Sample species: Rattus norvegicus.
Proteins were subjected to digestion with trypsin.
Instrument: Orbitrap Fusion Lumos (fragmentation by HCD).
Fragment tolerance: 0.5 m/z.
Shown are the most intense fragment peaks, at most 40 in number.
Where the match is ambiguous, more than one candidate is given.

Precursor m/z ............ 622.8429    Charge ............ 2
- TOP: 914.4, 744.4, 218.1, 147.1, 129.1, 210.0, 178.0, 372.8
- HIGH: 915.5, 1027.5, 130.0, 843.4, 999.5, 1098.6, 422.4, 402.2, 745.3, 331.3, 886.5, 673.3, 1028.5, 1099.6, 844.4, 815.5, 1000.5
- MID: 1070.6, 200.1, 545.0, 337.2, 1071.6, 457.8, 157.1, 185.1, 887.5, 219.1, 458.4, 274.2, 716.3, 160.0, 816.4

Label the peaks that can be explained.
147.1 -> y1, 218.1 -> y2, 331.3 -> y3, 402.2 -> y4, 886.5 -> y9, 545.0 -> y11^2+, 673.3 -> b6, 337.2 -> b6^2+, 744.4 -> b7, 372.8 -> b7^2+, 843.4 -> b8, 422.4 -> b8^2+, 914.4 -> b9, 457.8 -> b9^2+, 1027.5 -> b10, 1098.6 -> b11, 129.1 -> a1, 200.1 -> a2 or y2-H2O, 1070.6 -> y11-H2O or a11, 745.3 -> b7 iso1, 844.4 -> b8 iso1, 887.5 -> y9 iso1, 915.5 -> b9 iso1, 1028.5 -> b10 iso1, 1099.6 -> b11 iso1

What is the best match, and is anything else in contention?
RAMGEQAVALAK
Estimated confidence: 0.99
Competing matches: none found

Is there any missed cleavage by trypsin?
1 missed: after R1.

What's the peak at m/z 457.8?
The m/z 457.8 peak is b9^2+, meaning the first 9 residues (RAMGEQAVA), charge 2+.